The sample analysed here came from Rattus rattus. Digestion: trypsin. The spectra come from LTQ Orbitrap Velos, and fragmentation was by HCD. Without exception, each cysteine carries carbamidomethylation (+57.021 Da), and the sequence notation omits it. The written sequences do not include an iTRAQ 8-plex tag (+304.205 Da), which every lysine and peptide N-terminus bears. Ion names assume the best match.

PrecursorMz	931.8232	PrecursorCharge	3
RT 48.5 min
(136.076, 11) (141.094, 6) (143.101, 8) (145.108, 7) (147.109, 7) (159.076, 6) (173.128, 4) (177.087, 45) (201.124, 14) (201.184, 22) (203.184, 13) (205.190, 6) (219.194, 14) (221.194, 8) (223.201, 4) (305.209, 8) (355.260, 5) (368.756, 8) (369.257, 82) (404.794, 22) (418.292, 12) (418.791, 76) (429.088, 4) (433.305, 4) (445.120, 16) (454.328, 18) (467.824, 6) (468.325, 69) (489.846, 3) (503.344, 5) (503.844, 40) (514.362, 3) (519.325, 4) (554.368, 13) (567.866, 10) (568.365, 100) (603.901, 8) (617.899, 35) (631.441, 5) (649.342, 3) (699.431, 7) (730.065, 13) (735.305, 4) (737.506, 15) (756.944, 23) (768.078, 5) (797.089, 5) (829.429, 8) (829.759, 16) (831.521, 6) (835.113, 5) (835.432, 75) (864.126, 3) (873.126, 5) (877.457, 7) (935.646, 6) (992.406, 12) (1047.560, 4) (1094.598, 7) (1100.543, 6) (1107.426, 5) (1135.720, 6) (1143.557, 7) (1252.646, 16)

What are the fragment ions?
177.087 = y2 +SA | 737.506 = b1 +K | 369.257 = b1²⁺ | 418.791 = b2²⁺ +V | 935.646 = b3 +V | 468.325 = b3²⁺ | 503.844 = b4²⁺ +A | 1135.720 = b5 +E | 568.365 = b5²⁺ | 617.899 = b6²⁺ +V | 699.431 = b7²⁺ +Y | 756.944 = b8²⁺ +D | 1094.598 = b13²⁺ | 1252.646 = b16²⁺ +NSD | 159.076 = y2-H2O | 173.128 = internal-LS-CO | 201.124 = internal-LS | 136.076 = immonium Y | 305.209 = intact tag

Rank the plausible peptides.
KVVAEVYDQERFDNSDLSA
Assignment confidence: 0.99